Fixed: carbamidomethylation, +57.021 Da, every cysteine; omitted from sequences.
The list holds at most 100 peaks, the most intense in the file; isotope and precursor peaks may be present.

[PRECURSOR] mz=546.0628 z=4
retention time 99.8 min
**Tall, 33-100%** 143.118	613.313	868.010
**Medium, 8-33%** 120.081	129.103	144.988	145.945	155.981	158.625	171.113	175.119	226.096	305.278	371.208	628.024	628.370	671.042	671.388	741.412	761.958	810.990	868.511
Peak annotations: 175.119 y1 +R, 613.313 y4 +YQF, 741.412 y5 +K, 371.208 y5^2, 810.990 y13^2, 868.010 y14^2 +N, 628.024 y15^3 +F, 671.042 y16^3 +E, 171.113 b2 +GL, 671.388 b12^2, 143.118 a2, 120.081 immonium F, 868.511 y14^2+i
Proposed peptide: GLEFNVLRLIEGVKYQFR, strong, 90%
Modified residues: none | Elemental formula: C102H161N27O26 | Theoretical neutral mass: 2180.2106 Da | Mass error: +5.3 ppm | Explained intensity: 70% | Backbone bonds with an ion: 8 of 17 | From protein: Titin (TTN, A0ABM5EUM0) | Residues: 17736-17753

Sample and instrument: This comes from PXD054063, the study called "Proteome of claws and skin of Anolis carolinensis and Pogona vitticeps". Species listed for the study: Anolis carolinensis and Pogona vitticeps. The study tests whether genes linked to claws (hair keratin homologs and epidermal differentiation complex genes EDYM1 and EDCCs) are expressed as proteins in lizard claws. Claws or claw-bearing toes and skin of the green anole and bearded dragon were compared by shotgun proteomics. Conditions of this sample: material: back skin. Cleaved with trypsin. Instrument used: Orbitrap Exploris 480. Fragmentation used: HCD.